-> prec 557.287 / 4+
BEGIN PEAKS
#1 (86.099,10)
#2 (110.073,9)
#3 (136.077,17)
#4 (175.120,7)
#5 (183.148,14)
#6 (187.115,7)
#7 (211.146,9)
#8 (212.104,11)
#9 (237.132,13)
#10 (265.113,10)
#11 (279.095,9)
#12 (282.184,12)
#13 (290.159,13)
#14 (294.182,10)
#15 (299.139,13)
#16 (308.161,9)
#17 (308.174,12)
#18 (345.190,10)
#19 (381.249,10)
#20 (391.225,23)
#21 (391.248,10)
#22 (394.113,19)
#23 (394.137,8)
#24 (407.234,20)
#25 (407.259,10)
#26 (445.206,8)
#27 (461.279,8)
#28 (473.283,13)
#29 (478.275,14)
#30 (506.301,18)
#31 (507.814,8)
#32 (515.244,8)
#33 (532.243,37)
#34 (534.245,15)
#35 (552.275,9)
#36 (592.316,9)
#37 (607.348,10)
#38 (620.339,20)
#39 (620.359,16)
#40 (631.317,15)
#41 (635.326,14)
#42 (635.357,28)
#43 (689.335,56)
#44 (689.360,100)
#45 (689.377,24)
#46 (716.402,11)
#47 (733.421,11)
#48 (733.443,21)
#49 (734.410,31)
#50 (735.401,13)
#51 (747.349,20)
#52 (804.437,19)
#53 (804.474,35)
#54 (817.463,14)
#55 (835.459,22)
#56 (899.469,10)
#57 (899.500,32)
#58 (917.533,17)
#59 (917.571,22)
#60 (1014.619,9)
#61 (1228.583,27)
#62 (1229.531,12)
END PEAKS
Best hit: GLHVVEVTYDDVPIPNSPFK (0.99)
PTMs: none
Formula: C103H156N24O31
Calculated mass: 2225.1368 Da
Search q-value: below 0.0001
Protein match: Filamin-B (FLNB, O75369)
Location: 1300-1319
Residues whose order the peaks leave open: G1-H3, Y9-D11, P13-I14, S17-P18, F19-K20
Annotated peaks: 86.10: immonium L/I, 110.07: immonium H, 136.08: immonium Y, 290.16: b3-H2O, 294.18: y2, 308.17: b3, 345.19: y6++, 407.23: b4, 478.28: y4, 506.30: b5, 592.32: y5, 635.36: b6, 689.36: y6, 716.40: b7-H2O, 734.41: b7, 817.46: b8-H2O, 835.46: b8, 899.50: y8, 1228.58: b11

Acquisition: Origin (species): Homo sapiens. One-shot shotgun proteome profiling of a human induced pluripotent stem cell line without prefractionation, using a long monolithic silica C18 capillary column and a long gradient. Measurements were made in triplicate to build a customised protein database. The digest was prepared with trypsin. Run on TripleTOF 5600.